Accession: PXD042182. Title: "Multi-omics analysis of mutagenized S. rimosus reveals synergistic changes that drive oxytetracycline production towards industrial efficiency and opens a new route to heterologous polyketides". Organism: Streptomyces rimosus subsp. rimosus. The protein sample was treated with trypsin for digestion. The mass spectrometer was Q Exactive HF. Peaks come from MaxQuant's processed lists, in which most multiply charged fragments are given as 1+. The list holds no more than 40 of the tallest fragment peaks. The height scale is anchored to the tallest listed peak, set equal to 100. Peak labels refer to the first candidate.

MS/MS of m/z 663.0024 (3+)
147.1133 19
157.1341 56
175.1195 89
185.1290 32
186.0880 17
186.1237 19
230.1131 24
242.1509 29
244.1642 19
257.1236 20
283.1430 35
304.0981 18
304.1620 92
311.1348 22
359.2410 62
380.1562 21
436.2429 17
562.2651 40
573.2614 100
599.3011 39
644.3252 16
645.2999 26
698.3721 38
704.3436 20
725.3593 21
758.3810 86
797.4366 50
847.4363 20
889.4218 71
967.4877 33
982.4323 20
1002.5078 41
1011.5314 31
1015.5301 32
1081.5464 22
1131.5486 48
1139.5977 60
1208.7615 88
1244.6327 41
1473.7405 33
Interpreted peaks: 175.1195: y(1)+ +R, 304.1620: y(2)+ +E, 573.2614: y(5)+ +PGD, 758.3810: y(7)+ +GK, 889.4218: y(8)+ +M, 1002.5078: y(9)+ +I, 1131.5486: y(10)+ +E, 1244.6327: y(11)+ +L, 1473.7405: y(13)+ +TQ, 186.0880: b(2)+ +QG, 257.1236: b(3)+ +A, 311.1348: b(4)-NH3+, 725.3593: b(8)-H2O+, 967.4877: b(10)-H2O+, 1081.5464: b(11)-NH3+, 186.1237: internal GK, 230.1131: internal TQ, 242.1509: internal QL
ID: QGAASVTQLEIMGKPGDER
Probability correct: 99%
PTMs: none
Elemental formula: C82H139N25O30S
Calculated mass: 1985.9840 Da
Matched intensity: 52%
Backbone bonds with an ion: 11 of 18
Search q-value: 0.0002
From protein: Glutamate synthase (NADPH) small chain (gltB2, A0ABY3Z900)
Position in protein: 304-322
Neutral mass: 1985.985 Da